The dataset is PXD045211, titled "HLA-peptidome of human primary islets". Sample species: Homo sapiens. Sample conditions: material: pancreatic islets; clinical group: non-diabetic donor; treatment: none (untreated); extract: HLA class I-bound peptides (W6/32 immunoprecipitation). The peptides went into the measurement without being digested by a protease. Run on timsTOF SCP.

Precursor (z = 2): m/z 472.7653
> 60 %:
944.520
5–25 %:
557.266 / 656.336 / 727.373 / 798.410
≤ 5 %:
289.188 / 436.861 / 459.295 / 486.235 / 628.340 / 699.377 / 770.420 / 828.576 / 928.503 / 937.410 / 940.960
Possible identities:
#1 RVDDAVAAK (prob. 0.98)
Modifications: none
Theoretical neutral mass: 943.5087 Da
Bonds covered: 5 of 8
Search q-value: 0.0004
Taxon: Homo sapiens
Observed mass: 943.516 Da
Marked peaks: 289.188: y3, 459.295: y5, 486.235: b4, 557.266: b5, 628.340: a6, 656.336: b6, 699.377: a7, 727.373: b7, 770.420: a8, 798.410: b8, 944.520: parent